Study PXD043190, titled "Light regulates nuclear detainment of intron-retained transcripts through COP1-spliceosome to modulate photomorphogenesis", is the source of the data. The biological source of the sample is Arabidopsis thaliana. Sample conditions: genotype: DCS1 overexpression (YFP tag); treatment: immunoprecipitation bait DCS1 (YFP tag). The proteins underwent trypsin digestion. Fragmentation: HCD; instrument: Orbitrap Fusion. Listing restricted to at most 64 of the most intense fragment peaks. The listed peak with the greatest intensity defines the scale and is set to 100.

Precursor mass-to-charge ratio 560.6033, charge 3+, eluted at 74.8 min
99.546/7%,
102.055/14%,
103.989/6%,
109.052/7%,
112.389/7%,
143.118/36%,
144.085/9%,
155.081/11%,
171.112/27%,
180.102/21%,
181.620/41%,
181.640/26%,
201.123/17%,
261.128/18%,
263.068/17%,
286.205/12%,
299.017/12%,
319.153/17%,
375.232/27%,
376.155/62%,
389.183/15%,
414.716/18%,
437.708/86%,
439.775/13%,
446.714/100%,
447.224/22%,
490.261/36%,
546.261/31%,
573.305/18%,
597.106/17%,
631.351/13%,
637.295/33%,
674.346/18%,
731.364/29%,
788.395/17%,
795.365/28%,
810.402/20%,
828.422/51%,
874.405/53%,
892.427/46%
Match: AVLM[Oxidation]DLEPGTM[Oxidation]DSLR, 50%; or AVLM[Oxidation]DLEPGTM[Oxidation]DSIR, 50%
Precursor neutral mass: 1678.788 Da
Identified fragments, assuming the first:
mz,ion
446.714,y_8^2+
437.708,y_8-H2O^2+
376.155,internal-LM[Oxidation]D
874.405,y_8-H2O
828.422,y_8-CH4SO
892.427,y_8
490.261,y_4
143.118,a_2
637.295,y_5
546.261,b_5
731.364,y_7-CH4SO
795.365,y_7
375.232,y_3
171.112,b_2
414.716,y_8-CH4SO^2+
674.346,y_6-CH4SO
261.128,internal-LM[Oxidation]
319.153,y_5^2+
263.068,internal-M[Oxidation]D
788.395,b_7
201.123,internal-SL
389.183,y_7-H2O^2+
102.055,imm E
155.081,internal-PG